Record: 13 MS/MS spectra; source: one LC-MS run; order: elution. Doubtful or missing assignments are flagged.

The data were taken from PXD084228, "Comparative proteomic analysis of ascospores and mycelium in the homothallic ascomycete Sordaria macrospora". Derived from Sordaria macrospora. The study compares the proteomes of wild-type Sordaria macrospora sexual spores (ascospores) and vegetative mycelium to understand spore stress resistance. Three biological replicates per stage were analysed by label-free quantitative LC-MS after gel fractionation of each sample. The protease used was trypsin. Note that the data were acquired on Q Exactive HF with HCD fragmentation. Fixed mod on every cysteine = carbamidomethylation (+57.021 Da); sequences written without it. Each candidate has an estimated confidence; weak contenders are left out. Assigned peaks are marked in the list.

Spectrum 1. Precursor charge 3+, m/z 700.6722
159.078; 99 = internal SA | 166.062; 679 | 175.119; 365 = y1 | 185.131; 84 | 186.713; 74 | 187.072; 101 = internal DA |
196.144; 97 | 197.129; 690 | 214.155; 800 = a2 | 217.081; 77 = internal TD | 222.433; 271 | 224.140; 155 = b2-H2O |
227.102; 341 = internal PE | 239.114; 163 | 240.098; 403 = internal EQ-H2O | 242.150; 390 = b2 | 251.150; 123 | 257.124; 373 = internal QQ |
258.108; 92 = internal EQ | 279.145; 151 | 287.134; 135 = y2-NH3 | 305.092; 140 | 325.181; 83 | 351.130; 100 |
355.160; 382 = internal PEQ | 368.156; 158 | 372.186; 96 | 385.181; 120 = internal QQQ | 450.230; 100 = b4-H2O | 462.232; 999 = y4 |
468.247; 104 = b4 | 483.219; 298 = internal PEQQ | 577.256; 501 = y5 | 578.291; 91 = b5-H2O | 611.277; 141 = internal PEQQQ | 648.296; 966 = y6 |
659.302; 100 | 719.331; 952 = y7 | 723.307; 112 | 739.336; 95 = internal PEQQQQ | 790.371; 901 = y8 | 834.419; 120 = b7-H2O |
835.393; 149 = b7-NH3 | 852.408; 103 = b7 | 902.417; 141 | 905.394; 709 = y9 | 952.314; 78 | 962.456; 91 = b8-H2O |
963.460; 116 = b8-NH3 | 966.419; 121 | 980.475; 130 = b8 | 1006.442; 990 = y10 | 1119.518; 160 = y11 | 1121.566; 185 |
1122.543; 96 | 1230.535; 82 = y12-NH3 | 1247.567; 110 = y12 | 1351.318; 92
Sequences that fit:
1. QLPEQQQQLTDAAADSAER with an M+1 precursor, 99%
Formula: C85H139N27O35; Monoisotopic mass: 2097.9927 Da; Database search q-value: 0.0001

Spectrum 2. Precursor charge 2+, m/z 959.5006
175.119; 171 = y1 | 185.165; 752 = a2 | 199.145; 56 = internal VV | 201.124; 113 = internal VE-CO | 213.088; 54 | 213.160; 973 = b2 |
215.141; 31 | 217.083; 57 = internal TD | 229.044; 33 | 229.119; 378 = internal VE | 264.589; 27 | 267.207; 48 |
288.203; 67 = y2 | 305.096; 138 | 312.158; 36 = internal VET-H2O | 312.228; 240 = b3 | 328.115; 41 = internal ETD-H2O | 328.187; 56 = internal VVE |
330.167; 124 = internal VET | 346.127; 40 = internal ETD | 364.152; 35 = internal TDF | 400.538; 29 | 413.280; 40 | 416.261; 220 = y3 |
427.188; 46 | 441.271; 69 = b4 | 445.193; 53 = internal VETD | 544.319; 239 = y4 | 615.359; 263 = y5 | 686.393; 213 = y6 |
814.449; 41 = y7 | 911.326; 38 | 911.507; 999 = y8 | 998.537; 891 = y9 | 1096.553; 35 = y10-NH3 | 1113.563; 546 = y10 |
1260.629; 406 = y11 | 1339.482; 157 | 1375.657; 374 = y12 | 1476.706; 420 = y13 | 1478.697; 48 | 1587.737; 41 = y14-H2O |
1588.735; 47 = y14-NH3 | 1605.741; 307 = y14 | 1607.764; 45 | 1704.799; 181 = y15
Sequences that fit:
1. LVVETDFDSPQAAQQIR with an M+1 precursor, 99%
Formula: C83H133N23O29; Monoisotopic mass: 1915.9640 Da; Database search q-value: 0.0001

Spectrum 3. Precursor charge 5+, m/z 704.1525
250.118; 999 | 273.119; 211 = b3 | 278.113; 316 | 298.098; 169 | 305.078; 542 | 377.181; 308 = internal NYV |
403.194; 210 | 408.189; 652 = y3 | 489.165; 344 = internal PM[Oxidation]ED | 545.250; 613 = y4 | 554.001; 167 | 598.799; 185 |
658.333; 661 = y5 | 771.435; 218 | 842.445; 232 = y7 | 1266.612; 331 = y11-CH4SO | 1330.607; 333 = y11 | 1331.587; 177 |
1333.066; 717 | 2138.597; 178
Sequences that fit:
1. SANYVNVIVADKQEHLQYLPM[Oxidation]EDAIIHCTK with an M+1 precursor, 40%
2. SANYVN[Deamidated]VIVADKQEHLQYLPM[Oxidation]EDAIIHCTK, 10%
3. anything else, 50%
Either deamidation, or the instrument picked a heavier isotope.

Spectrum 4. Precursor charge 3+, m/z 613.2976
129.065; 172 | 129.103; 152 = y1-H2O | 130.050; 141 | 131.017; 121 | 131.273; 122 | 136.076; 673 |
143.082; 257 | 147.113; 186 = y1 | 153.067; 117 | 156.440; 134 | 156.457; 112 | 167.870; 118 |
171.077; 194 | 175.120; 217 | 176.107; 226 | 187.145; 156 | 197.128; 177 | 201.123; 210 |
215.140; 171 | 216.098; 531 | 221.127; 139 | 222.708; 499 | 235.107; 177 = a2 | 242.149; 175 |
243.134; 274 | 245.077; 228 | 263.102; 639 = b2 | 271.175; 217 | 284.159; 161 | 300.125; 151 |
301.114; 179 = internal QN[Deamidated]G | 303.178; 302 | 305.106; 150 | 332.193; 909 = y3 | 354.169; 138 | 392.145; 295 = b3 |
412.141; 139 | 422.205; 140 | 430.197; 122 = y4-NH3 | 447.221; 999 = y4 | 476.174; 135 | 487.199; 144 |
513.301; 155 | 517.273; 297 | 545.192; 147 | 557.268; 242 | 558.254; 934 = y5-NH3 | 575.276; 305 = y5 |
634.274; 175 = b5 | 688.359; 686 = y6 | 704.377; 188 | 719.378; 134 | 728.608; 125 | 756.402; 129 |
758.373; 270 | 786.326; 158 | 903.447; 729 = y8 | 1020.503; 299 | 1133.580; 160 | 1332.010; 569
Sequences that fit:
1. FDELESTISQIQN[Deamidated]GQK, 99%
Formula: C78H124N20O31; Monoisotopic mass: 1836.8741 Da; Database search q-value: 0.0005

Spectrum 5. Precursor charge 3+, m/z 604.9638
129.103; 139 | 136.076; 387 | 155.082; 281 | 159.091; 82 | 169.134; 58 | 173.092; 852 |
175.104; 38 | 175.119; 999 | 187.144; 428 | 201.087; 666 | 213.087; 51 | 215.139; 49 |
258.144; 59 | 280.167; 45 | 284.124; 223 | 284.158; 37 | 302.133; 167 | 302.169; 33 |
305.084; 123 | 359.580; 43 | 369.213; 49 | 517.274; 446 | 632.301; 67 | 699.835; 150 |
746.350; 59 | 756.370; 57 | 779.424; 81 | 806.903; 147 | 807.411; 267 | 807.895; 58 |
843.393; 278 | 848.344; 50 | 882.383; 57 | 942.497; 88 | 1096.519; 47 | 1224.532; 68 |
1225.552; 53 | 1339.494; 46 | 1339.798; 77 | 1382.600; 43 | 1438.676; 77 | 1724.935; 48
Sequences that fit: none found

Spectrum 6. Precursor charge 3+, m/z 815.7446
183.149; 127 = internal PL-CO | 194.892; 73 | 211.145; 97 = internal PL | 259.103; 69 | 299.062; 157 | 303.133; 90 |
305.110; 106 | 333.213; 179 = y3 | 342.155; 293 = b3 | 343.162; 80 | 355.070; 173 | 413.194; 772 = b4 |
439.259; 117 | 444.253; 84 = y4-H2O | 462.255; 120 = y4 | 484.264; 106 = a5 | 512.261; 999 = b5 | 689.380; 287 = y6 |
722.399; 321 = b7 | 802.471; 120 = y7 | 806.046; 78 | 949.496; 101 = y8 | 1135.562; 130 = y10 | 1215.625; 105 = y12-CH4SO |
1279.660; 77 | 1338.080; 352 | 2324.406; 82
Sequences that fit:
1. GFHAVPLLDSGAGSGEM[Oxidation]LNLESVK with an M+1 precursor, 90%
Formula: C106H170N28O36S; Monoisotopic mass: 2443.2053 Da; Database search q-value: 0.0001

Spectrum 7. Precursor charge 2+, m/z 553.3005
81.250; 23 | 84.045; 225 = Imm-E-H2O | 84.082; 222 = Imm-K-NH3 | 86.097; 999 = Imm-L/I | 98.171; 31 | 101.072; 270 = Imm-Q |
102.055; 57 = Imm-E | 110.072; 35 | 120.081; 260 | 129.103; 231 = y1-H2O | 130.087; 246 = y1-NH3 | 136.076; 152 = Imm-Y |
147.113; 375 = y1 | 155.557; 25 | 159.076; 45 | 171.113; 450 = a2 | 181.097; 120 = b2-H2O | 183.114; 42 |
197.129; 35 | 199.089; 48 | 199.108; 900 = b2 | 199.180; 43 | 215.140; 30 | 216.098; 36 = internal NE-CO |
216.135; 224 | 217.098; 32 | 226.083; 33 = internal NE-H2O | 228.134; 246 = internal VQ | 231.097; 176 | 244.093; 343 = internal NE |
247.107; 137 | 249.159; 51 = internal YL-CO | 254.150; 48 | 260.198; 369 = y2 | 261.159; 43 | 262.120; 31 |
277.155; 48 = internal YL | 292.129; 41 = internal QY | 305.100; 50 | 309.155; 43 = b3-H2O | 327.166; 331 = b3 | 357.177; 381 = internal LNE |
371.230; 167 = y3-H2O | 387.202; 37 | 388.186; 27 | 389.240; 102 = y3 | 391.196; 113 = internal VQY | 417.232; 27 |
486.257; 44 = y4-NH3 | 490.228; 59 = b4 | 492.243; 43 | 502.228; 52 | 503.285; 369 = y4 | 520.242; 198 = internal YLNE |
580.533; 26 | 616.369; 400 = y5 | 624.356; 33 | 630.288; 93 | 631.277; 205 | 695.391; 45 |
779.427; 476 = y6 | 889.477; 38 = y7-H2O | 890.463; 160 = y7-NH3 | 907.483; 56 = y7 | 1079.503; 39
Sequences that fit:
1. [Formyl]-AVQYLNEIK, 85%
2. anything else, 15%
Formula: C50H80N12O16; Monoisotopic mass: 1104.5815 Da; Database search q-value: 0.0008

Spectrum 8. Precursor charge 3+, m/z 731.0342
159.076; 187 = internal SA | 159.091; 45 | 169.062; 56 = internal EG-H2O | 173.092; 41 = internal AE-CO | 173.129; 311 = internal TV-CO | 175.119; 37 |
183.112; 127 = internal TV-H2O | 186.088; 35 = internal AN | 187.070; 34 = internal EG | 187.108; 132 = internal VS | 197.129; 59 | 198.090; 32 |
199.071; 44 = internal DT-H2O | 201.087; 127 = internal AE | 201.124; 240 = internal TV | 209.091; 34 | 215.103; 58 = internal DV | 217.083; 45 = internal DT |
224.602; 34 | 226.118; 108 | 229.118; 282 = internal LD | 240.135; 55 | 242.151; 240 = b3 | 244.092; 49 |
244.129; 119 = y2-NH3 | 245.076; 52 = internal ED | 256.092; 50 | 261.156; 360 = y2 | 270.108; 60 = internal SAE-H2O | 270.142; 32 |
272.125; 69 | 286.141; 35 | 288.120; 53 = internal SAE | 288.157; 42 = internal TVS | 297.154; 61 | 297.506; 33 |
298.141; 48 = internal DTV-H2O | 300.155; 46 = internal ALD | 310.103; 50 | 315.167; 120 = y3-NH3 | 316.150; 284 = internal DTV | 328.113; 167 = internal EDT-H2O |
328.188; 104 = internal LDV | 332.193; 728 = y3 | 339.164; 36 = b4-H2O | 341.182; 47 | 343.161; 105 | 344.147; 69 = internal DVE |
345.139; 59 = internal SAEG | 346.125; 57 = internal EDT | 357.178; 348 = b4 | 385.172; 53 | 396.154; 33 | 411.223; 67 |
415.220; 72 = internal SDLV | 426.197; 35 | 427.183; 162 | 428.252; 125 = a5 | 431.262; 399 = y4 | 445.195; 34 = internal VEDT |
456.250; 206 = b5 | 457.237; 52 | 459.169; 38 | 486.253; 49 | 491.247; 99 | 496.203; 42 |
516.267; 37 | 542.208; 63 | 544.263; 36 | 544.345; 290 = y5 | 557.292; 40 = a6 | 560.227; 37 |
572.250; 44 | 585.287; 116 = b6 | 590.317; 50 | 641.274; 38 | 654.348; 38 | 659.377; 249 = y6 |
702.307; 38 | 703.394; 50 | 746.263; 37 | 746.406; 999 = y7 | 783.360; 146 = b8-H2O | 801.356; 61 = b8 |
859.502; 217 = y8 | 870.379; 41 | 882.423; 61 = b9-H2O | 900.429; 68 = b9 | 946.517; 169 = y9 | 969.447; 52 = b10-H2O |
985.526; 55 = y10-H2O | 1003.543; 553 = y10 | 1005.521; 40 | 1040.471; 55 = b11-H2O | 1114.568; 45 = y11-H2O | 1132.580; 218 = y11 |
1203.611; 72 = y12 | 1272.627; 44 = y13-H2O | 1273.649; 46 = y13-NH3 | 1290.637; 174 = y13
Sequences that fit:
1. GALDVEDTVSAEGSLSDLVANK with an M+1 precursor, 99%
Formula: C91H152N24O38; Monoisotopic mass: 2189.0699 Da; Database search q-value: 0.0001

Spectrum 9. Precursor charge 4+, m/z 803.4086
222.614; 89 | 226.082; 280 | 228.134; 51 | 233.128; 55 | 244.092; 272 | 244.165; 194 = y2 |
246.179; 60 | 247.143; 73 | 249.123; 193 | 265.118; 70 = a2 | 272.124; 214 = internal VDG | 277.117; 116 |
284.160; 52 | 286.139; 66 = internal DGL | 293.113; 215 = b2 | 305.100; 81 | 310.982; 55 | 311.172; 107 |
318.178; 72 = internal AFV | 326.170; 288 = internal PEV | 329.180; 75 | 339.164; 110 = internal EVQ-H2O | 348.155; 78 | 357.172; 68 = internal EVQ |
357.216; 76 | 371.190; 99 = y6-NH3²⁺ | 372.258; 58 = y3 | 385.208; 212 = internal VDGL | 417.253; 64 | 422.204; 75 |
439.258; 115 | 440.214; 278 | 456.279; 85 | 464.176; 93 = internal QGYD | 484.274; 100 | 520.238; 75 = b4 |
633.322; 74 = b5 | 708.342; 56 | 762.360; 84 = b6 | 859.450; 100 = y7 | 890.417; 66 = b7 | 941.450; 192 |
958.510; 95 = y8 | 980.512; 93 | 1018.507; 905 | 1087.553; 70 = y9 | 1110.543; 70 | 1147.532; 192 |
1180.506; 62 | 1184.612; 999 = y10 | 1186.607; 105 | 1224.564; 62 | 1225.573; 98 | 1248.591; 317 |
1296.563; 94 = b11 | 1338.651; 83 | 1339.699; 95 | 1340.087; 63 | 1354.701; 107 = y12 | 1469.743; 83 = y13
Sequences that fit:
1. YEVQLEQGYDAFVVVDGLPEVTEEQKPK with an M+1 precursor, 99%
Formula: C145H221N33O49; Monoisotopic mass: 3208.5816 Da; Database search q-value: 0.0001

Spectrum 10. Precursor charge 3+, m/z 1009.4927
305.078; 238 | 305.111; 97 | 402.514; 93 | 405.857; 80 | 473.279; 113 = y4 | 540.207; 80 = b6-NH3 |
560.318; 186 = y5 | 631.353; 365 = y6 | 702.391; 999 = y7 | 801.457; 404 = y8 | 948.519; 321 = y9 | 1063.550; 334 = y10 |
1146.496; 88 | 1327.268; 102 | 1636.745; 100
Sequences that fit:
1. NAGQDAIITFDKDDEDTLDFVAASANIR with an M+1 precursor, 80%
2. N[Deamidated]AGQDAIITFDKDDEDTLDFVAASANIR, 5%
Either deamidation, or the instrument picked a heavier isotope.

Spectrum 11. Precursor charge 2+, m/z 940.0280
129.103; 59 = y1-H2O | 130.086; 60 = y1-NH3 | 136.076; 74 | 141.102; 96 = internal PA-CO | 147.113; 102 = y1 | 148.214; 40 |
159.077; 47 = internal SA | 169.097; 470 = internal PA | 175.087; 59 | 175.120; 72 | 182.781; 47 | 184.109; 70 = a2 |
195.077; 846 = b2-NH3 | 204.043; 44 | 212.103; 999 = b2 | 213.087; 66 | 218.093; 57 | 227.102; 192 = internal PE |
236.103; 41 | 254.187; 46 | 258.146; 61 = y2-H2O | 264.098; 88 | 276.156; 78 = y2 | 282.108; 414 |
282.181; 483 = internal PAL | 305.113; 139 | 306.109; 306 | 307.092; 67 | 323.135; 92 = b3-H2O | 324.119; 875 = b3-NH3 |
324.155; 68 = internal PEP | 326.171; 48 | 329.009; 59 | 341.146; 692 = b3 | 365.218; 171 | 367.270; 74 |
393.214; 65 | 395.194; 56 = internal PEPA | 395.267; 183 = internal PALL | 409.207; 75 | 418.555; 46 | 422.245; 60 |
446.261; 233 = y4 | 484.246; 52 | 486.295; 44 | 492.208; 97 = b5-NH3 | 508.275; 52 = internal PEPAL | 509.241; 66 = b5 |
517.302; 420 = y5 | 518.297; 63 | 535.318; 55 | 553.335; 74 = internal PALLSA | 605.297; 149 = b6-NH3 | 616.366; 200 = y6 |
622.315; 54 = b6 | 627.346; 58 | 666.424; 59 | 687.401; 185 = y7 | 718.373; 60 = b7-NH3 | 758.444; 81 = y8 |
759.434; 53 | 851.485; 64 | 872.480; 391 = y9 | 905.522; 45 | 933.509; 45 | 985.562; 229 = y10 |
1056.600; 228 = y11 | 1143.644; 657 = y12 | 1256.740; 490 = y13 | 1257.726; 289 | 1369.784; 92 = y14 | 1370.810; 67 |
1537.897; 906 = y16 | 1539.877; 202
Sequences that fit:
1. NPEPALLSALNAAVAGLEK with an M+1 precursor, 99%
Formula: C83H140N22O27; Monoisotopic mass: 1877.0258 Da; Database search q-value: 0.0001

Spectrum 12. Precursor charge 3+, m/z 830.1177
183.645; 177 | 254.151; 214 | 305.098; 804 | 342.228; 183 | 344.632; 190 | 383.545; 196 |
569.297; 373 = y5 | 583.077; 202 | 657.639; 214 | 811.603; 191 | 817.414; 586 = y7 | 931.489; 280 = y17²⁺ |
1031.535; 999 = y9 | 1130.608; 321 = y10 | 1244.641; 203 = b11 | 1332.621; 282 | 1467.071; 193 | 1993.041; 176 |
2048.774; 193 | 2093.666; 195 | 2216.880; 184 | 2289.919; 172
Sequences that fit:
1. RFPPQLSM[Oxidation]LGTLVTIFTSSFTK with an M+1 precursor, 90%
Formula: C115H183N27O32S; Monoisotopic mass: 2486.3243 Da; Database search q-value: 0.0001

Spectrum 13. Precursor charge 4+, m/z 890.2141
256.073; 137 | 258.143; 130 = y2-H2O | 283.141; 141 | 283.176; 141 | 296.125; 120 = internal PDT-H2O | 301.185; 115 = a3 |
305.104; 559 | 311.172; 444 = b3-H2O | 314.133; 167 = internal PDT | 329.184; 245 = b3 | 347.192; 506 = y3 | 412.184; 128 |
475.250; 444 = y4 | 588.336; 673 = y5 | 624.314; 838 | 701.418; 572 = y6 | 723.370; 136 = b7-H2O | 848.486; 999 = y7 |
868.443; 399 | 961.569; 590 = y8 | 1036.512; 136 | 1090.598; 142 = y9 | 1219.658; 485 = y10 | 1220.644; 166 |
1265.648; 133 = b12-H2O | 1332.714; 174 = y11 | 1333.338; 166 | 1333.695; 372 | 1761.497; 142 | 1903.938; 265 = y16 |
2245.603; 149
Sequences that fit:
1. NTLPDTVLENVSVVATPSEEELEELFIIQAEK with an M+1 precursor, 85%
2. anything else, 15%
Formula: C157H254N36O57; Monoisotopic mass: 3555.8084 Da; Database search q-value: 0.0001